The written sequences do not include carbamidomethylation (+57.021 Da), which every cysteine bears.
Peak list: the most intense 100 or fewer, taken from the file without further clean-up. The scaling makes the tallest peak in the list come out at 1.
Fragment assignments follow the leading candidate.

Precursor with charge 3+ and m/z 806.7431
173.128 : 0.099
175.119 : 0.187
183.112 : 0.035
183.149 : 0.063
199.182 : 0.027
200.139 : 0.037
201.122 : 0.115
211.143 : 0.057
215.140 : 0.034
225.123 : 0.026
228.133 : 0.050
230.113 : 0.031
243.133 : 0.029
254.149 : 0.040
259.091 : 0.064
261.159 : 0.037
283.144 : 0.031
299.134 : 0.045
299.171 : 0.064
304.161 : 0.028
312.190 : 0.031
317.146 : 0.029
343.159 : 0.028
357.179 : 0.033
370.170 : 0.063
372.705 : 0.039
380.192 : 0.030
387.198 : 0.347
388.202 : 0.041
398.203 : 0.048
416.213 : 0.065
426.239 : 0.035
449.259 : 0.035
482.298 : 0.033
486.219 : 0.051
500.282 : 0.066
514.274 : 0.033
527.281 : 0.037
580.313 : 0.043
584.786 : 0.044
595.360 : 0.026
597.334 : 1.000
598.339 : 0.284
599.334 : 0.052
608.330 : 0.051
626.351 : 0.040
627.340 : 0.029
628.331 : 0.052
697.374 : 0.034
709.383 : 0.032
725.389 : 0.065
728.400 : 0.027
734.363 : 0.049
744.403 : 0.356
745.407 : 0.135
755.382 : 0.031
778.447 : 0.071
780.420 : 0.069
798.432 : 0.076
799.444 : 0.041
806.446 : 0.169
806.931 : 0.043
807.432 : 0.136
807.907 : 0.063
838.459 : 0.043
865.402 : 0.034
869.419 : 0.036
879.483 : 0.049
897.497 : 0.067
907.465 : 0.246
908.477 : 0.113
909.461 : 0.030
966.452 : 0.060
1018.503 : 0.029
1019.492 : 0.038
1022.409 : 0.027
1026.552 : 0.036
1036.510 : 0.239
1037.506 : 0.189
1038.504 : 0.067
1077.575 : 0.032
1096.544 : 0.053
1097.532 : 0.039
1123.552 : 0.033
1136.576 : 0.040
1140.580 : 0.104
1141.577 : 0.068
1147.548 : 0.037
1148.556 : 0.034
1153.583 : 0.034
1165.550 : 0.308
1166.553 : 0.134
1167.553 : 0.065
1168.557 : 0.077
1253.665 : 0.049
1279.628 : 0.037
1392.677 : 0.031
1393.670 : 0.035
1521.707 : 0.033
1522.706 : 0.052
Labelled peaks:
ion	m/z
y5	597.334
y6	744.403
y3	387.198
y9	1165.550
y5 isotope	598.339
y7	907.465
y8	1036.510
y8 isotope	1037.506
y1	175.119
y6 isotope	745.407
y9 isotope	1166.553
b2	201.122
b12	1140.580
a2	173.128
b9	798.432
b9-H2O	780.420
b12 isotope	1141.577
b10	897.497
y8 2nd isotope	1038.504
y4	500.282
b5	416.213
y9 2nd isotope	1167.553
internal-EE	259.091
y5++	299.171
y3-NH3	370.170
y12 isotope	1522.706
internal-ENIE	486.219
internal-NI	228.133
b10-H2O	879.483
b13	1253.665
b5-H2O	398.203
y5-NH3	580.313
y3 isotope	388.202
b3-H2O	254.149
b7	626.351
y6++	372.705
y8-NH3	1019.492
y9-H2O	1147.548
internal-NI-CO	200.139
b11	1026.552
b2-H2O	183.112
y11 isotope	1393.670
internal-IT	215.140
y9-H2O isotope	1148.556
internal-PITAV	482.298
b12-NH3	1123.552
y12	1521.707
internal-ENI	357.179
b8-H2O	709.383
y11	1392.677
internal-TAG	230.113
internal-PIT	312.190
internal-IE	243.133
y8-H2O	1018.503
internal-TAGS	317.146
internal-VEN	343.159
internal-IE-H2O	225.123
Possible peptides:
1) VTAGSPITAVENIEEYFPLPDR, probability 0.99
Molecular formula: C109H168N26O36
Theoretical neutral mass: 2417.2115 Da
Matched intensity: 73%
Protein match: LexA repressor (lexA, A0ABM5LXG6)
Position in protein: 90-111
Measured neutral mass: 2417.207 Da
Probably co-isolated: IPMLQNGDIDAIVATMTITDER (3+, m/z 806.41): b2 211.143, y2 304.161, b6 697.374, y6 734.363, y7 865.402, b8 869.419, y8 966.452, b10 1097.532, b11 1168.557

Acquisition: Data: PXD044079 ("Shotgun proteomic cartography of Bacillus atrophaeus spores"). The biological source of the sample is Bacillus atrophaeus ATCC 9372. Sample details: strain: ATCC 9372; material: spores; extract: SDS-PAGE single band, trypsin digest. Digestion: trypsin. Recorded on Q Exactive HF.